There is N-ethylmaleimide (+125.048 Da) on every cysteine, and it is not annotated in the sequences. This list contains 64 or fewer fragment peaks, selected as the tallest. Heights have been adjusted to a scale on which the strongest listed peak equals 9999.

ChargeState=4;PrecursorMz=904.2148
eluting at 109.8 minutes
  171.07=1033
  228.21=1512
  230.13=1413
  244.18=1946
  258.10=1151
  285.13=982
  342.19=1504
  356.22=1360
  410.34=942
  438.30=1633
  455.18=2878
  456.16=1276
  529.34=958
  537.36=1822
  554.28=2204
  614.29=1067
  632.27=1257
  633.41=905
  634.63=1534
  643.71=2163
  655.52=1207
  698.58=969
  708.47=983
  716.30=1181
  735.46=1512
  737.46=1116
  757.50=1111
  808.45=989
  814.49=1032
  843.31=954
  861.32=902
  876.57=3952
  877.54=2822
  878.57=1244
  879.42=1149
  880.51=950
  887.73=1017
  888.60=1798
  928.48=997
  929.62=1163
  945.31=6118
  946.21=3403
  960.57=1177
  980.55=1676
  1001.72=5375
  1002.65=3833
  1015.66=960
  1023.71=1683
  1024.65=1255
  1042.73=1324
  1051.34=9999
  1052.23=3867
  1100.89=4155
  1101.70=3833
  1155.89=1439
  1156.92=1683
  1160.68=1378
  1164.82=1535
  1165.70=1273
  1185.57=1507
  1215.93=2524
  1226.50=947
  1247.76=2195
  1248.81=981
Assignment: AVGNIVTGTDEQTQVVLNCDALSHFPALLTHPK, probability 99%
Modified residues: only the fixed ones
Error: +1.5 ppm
Explained intensity: 48%
Cleavages seen: 18 of 32
Residues whose order the peaks leave open: A1-V2, I5-V6, G8-D10, E11-Q12, N18-L22, P26-A27, L28-H31, P32-K33
Matched peaks:
m/z 171.07: b2
m/z 228.21: b3
m/z 244.18: y2
m/z 342.19: b4
m/z 438.30: b5-NH3
m/z 537.36: b6-NH3
m/z 554.28: b6
m/z 655.52: b7
m/z 708.47: y6
m/z 876.57: y8
m/z 877.54: y8 iso1
m/z 928.48: b10
m/z 945.31: y16 2+
m/z 1001.72: y17 2+
m/z 1023.71: y9
m/z 1024.65: y9 iso1
m/z 1051.34: y18 2+
m/z 1100.89: y19 2+
m/z 1160.68: y10
m/z 1164.82: y20 2+
m/z 1185.57: b12
m/z 1247.76: y11
m/z 1248.81: y11 iso1

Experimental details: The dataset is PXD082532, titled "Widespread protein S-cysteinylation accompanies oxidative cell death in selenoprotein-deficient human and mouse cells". Species listed for the study: Homo sapiens and Mus musculus. The study asks whether disrupting selenocysteine metabolism upstream of GPX4 drives oxidative cell death, measuring protein S-cysteinylation. PSTK-knockout human HT-1080 cells and Txnrd1-knockout mouse Pfa1 cells were treated with or without buthionine sulfoximine to deplete glutathione, in the presence of liproxstatin-1, and cysteinylated, NEM-capped and unmodified cysteines were quantified in the same run. The sample: extract: in-gel tryptic digest. Cleavage enzyme: trypsin. The peptide ions were fragmented by HCD; the mass spectrometer was Orbitrap Fusion Lumos. Fragments were measured at unit resolution, so match them within 0.5 m/z.